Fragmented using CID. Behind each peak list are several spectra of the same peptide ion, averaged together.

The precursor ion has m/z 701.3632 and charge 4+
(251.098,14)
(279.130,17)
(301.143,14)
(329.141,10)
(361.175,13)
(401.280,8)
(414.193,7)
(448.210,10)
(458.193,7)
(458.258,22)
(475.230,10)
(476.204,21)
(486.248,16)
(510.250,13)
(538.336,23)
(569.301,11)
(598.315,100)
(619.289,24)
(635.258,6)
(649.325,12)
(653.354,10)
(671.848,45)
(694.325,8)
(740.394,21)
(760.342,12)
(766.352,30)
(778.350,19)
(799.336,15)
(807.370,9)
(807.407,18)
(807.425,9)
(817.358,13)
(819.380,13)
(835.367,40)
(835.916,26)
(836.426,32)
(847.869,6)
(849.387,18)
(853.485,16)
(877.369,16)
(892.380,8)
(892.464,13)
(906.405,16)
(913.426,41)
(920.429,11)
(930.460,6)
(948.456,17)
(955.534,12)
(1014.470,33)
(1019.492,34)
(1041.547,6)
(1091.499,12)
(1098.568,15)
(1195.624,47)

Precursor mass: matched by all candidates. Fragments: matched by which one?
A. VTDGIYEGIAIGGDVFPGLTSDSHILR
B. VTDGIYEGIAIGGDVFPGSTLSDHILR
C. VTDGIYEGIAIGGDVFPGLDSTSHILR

B - VTDGIYEGIAIGGDVFPGSTLSDHILR.

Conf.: secure, 99%
Peak labels: 329.141 int(GGDV), 401.280 y(3), 458.258 a(5), 486.248 b(5), 538.336 y(4), 598.315 y(11)²⁺, 649.325 b(6), 653.354 y(5), 671.848 y(12)²⁺, 740.394 y(6), 760.342 b(7)-H2O, 778.350 b(7), 807.370 a(8), 807.425 y(15)²⁺, 817.358 b(8)-H2O, 835.367 b(8), 835.916 y(16)²⁺, 836.426 y(16)²⁺ M+1, 853.485 y(7), 892.464 y(17)²⁺, 930.460 b(9)-H2O, 948.456 b(9), 1019.492 b(10), 1041.547 y(9), 1098.568 y(10), 1195.624 y(11)